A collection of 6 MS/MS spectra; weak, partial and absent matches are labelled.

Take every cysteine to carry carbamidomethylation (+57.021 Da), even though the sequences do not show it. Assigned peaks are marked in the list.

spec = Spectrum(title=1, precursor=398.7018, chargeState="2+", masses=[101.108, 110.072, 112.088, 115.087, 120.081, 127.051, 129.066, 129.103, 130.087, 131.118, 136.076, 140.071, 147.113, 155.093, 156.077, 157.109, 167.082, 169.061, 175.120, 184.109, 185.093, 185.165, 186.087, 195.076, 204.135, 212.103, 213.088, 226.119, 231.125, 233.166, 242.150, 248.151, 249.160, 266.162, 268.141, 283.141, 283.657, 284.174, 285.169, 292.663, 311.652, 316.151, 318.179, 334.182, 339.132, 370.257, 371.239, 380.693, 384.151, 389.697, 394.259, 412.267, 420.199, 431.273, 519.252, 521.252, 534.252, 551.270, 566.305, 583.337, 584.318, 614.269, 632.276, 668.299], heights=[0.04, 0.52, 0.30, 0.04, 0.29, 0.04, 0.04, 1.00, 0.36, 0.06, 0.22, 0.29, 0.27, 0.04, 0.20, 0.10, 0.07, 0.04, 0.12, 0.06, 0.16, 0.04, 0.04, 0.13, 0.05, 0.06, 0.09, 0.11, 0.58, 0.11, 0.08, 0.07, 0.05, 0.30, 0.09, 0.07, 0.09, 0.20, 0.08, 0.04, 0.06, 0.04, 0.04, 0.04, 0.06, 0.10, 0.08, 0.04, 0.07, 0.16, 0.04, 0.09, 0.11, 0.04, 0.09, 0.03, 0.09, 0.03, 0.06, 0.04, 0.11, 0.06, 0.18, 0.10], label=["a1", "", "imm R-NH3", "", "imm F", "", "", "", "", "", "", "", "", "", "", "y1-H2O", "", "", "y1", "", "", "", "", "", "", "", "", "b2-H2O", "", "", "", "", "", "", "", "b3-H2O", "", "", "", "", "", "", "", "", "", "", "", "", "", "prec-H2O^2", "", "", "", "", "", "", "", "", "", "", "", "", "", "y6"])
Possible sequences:
#1 KDGFSSR - 0.25
#2 something else - 0.75

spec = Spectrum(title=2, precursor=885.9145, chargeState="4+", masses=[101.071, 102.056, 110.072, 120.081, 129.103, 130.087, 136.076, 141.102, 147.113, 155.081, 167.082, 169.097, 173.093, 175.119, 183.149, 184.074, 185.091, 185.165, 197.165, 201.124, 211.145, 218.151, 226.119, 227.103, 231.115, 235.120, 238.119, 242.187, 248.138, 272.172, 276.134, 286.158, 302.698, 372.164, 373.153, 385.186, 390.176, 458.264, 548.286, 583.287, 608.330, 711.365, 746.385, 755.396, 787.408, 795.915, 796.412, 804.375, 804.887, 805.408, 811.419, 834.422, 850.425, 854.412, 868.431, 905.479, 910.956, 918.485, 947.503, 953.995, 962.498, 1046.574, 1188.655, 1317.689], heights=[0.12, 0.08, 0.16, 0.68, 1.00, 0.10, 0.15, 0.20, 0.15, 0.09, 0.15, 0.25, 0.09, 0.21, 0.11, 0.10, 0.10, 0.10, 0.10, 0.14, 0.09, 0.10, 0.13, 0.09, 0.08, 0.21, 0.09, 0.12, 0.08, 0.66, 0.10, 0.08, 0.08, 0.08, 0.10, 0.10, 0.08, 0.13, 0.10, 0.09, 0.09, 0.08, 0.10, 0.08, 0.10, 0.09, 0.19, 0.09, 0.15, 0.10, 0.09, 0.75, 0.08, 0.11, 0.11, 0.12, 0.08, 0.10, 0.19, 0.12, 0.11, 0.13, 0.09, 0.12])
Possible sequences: unidentified

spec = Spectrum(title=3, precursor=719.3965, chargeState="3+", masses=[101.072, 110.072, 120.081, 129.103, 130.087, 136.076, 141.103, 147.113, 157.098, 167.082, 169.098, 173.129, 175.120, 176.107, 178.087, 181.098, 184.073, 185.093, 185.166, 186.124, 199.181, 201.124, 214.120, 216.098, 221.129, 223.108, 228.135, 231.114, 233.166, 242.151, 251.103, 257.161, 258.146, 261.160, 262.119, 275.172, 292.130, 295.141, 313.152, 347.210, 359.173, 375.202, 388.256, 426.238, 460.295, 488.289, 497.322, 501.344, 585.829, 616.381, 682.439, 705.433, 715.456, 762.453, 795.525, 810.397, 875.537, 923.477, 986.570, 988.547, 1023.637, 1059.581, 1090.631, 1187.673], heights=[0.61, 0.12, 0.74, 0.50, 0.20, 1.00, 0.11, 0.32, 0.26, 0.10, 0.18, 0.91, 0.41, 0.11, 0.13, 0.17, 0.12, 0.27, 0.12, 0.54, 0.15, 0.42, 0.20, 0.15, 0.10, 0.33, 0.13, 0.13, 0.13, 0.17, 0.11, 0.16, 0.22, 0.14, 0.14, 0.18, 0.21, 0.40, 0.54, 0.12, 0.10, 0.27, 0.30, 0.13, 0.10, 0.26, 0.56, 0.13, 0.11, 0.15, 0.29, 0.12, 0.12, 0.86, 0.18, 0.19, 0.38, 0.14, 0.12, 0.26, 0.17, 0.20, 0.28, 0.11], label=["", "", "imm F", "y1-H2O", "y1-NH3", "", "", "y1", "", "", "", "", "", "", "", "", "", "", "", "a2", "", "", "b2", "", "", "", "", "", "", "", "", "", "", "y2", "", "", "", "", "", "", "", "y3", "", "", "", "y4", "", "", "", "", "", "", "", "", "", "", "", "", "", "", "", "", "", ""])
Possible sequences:
#1 NVGFGIGLENKDPTLILNNK - 0.80
#2 something else - 0.20

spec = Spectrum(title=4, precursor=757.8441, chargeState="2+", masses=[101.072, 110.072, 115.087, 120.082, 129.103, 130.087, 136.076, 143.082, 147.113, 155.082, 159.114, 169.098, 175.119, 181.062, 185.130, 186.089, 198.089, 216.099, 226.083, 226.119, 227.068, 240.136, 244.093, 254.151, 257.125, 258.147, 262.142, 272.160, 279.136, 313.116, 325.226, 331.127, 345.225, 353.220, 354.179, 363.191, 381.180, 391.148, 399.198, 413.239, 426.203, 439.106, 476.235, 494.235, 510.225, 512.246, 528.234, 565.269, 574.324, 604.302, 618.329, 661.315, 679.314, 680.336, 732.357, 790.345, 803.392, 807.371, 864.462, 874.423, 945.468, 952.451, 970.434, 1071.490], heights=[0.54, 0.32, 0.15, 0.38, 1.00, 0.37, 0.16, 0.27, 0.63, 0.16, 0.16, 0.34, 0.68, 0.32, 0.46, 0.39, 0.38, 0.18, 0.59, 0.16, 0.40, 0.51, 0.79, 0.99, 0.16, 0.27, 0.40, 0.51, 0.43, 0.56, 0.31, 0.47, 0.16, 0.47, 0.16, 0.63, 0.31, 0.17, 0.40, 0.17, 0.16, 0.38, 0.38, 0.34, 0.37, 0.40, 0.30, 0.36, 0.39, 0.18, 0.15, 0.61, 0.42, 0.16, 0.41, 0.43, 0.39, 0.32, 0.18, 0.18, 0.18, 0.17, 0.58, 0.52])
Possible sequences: not identified

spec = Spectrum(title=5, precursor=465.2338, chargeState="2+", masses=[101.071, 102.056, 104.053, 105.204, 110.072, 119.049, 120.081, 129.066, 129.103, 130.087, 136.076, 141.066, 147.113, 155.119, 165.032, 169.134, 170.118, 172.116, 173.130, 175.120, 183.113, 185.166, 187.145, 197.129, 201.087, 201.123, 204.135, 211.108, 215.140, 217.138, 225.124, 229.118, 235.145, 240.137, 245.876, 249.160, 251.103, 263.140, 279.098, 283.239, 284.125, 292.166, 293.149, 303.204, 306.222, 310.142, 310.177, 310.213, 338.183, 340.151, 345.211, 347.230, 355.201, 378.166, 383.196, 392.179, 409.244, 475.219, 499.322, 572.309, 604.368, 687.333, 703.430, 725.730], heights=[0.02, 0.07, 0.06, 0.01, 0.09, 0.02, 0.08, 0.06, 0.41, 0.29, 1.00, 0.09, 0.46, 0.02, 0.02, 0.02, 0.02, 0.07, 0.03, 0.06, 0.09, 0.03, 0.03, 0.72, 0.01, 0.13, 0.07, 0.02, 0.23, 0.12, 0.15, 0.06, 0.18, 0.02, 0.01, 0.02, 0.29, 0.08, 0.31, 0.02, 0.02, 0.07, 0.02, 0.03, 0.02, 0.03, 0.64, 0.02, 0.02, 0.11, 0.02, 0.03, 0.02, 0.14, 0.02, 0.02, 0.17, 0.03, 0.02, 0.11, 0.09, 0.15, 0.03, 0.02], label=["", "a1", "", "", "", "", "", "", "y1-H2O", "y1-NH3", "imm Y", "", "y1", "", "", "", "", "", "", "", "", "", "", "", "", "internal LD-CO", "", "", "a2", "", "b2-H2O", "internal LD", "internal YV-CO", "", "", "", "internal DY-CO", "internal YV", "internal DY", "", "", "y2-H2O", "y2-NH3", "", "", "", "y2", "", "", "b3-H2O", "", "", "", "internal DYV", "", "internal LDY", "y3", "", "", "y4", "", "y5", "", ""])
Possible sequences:
#1 ELDYVYK - 0.95

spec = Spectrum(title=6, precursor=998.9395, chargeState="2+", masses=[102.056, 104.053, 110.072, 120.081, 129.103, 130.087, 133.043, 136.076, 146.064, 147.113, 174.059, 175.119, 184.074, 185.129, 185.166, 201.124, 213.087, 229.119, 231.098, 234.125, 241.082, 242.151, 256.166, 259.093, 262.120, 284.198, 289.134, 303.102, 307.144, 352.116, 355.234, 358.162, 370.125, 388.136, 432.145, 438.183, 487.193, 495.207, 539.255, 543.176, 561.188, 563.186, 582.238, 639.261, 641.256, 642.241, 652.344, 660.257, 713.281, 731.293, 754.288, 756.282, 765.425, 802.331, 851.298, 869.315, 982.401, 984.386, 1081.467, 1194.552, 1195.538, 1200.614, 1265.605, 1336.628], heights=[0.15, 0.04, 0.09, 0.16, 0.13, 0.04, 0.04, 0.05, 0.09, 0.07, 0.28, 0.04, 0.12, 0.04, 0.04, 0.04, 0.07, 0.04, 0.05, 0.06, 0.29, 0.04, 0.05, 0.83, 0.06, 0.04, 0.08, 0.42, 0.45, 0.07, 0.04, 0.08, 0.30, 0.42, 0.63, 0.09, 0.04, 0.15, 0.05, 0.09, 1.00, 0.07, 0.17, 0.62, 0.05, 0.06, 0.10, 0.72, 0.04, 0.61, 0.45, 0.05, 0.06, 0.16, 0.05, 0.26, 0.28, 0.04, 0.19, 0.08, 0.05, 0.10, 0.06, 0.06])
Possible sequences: unknown

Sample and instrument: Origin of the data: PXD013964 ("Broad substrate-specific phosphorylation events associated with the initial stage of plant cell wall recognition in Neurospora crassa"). Material from Neurospora crassa was analysed. Enzyme used for proteolysis: trypsin. The mass spectrometer was Q Exactive.